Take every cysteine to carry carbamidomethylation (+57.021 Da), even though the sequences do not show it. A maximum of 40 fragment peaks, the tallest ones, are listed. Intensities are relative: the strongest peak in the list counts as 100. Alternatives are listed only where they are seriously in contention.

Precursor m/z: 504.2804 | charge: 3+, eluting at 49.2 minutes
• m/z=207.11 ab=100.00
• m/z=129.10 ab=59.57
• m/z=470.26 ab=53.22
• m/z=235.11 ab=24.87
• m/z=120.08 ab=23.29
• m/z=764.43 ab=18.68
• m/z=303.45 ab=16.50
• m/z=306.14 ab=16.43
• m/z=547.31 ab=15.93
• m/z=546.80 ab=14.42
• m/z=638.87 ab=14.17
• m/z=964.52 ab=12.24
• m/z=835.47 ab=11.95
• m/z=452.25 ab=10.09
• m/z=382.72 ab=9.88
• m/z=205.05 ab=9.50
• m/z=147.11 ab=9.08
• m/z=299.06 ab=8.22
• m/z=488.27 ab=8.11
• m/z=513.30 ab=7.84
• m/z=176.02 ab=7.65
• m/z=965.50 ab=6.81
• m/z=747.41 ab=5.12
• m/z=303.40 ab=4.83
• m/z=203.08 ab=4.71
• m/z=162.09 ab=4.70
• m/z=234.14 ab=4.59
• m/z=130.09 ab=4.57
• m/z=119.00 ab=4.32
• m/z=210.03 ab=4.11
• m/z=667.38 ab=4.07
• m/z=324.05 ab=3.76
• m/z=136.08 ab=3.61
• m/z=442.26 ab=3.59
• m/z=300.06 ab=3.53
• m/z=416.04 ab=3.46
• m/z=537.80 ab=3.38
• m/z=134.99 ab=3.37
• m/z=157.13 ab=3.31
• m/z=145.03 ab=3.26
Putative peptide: SFALKEAPSKFASK
Estimated probability: 99%
Not ruled out: none in contention
Molecular formula: C70H111N17O20 | Mass error: +0.2 ppm | Share of listed intensity explained: 68% | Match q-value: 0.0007 | From protein: ATP-dependent RNA helicase (Dvir\GJ19298, B4M1G4) | Species: Drosophila virilis | Residues the ladder does not order: S1-F2, S9-K10, F11-A12
Marked peaks: 147.11 (y_1) | 234.14 (y_2) | 452.25 (y_4) | 667.38 (y_6) | 764.43 (y_7) | 382.72 (y_7++) | 835.47 (y_8) | 964.52 (y_9) | 546.80 (y_10++) | 638.87 (y_12++) | 235.11 (b_2) | 306.14 (b_3) | 747.41 (b_7) | 129.10 (y_1-H2O) | 130.09 (y_1-NH3) | 537.80 (y_10-H2O++) | 207.11 (a_2) | 120.08 (imm F) | 547.31 (y_10++ 13C)

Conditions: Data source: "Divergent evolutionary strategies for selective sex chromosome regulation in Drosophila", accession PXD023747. The sample was taken from Drosophila virilis. FLAG pull-down; on-bead trypsin digestion, reduction, alkylation, desalting; Ultimate 3000 nanoLC, 15 cm ReproSil C18-AQ column, 50-min acetonitrile gradient; Q Exactive HF, data-dependent top-10 acquisition, label-free. Experimental condition: treatment: FLAG pull-down of MSL2vir-FLAG; extract: anti-FLAG affinity purification, on-bead tryptic digest. Protease used: trypsin. Fragmentation was carried out by HCD, with Q Exactive HF as the instrument.